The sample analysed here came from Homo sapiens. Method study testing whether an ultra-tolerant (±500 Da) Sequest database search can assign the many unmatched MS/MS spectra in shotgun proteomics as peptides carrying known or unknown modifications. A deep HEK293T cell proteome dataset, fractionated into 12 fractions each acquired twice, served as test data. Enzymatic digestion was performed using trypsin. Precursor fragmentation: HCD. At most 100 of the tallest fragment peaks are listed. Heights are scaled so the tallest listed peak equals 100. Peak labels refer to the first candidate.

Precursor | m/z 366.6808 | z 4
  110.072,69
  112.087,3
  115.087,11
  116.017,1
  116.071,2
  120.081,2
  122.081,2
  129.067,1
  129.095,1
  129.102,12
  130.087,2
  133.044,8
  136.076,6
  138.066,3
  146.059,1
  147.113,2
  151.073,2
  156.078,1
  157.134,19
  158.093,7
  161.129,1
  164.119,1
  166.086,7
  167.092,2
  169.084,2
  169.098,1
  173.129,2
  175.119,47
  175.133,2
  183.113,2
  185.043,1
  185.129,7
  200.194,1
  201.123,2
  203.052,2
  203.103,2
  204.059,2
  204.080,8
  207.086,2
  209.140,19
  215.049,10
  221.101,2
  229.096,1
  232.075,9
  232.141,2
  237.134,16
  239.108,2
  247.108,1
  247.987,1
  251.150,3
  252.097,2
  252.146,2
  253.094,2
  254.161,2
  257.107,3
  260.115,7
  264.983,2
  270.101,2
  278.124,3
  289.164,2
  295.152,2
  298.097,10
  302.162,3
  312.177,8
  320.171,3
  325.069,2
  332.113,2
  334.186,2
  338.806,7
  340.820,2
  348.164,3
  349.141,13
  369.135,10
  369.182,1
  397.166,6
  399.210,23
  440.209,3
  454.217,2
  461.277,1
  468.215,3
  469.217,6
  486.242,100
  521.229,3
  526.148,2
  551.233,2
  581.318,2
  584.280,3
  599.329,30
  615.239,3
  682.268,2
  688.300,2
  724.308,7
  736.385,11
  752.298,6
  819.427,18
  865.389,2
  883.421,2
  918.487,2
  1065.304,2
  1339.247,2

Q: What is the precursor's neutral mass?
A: (m/z − 1.00728) × 4 = 1462.694 Da.

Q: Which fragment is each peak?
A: {"175.119": "y1 +R", "312.177": "y2 +H", "399.210": "y3 +S", "486.242": "y4 +S", "599.329": "y5 +L", "736.385": "y6 +H", "883.421": "y7 +M[Oxidation]", "185.129": "b2 +LA", "865.389": "b7", "158.093": "y1-NH3", "295.152": "y2-NH3", "469.217": "y4-NH3", "581.318": "y5-H2O", "819.427": "y7-CH4SO", "918.487": "y8-CH4SO", "157.134": "a2", "173.129": "internal-LS-CO", "183.113": "internal-LS-H2O", "201.123": "internal-LS", "204.080": "internal-AC[Carbamidomethyl]-CO", "209.140": "internal-HV-CO", "232.075": "internal-AC[Carbamidomethyl]", "237.134": "internal-HV", "251.150": "internal-HL", "270.101": "internal-C[Carbamidomethyl]H-CO", "298.097": "internal-C[Carbamidomethyl]H", "369.135": "internal-AC[Carbamidomethyl]H", "397.166": "internal-C[Carbamidomethyl]HV", "521.229": "internal-HVM[Oxidation]H", "110.072": "imm. H", "112.087": "imm. R-NH3", "133.044": "imm. C(cam)"}

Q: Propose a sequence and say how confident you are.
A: LAC[Carbamidomethyl]HVM[Oxidation]HLSSHR
Confidence: firm
Alternative assignments: none

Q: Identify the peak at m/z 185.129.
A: mz=185.129; ion=b2; description=the first 2 residues (LA), charge 1+

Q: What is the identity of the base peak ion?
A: The m/z 486.242 peak is y4, meaning the last 4 residues (SSHR), charge 1+.

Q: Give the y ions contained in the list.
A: y1, y2, y3, y4, y5, y6 and y7.

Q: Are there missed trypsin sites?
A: No site was missed.